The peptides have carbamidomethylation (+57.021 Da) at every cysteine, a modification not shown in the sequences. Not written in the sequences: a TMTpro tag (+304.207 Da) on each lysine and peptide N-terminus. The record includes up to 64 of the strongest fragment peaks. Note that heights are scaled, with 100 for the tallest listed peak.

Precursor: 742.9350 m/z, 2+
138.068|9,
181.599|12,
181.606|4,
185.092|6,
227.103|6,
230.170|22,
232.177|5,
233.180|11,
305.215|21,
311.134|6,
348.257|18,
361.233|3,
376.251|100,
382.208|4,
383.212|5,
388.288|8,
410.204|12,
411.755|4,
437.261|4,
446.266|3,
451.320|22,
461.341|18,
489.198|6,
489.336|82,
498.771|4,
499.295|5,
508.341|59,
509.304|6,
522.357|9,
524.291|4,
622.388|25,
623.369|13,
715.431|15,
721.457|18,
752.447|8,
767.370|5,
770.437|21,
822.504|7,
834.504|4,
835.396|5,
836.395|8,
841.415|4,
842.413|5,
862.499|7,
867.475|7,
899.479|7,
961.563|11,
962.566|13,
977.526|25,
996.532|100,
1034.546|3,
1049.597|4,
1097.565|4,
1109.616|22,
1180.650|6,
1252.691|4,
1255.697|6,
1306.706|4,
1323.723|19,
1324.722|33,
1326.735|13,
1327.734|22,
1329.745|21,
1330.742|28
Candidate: ALPEFDGK
Certainty: 0.99
PTMs: only the fixed ones
Monoisotopic mass: 1483.8532 Da
Precursor mass error: +1.5 ppm
Intensity explained: 57%
From protein: Endoplasmin (Hsp90b1, P08113)
Protein positions: 579-586
Organism: Mus musculus
Measured neutral mass: 1483.855 Da
Residues the ladder does not order: none
Annotated peaks:
ion	m/z
internal-PE	227.103
tag ion	305.215
a1	348.257
b1	376.251
y1	451.320
a2	461.341
internal-PEFD	489.198
b2	489.336
y6^2	498.771
y2	508.341
y3	623.369
b4	715.431
y4	770.437
a5	834.504
b5	862.499
y5	899.479
b6	977.526
y6	996.532
b7	1034.546
y7	1109.616

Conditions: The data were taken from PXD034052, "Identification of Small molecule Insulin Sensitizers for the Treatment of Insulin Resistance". The sample originates from Mus musculus. Experimental condition: multiplex: pooled TMTpro-16plex channels of mixed experimental conditions. The proteins underwent trypsin digestion. MS instrument: Orbitrap Eclipse | fragmentation: HCD.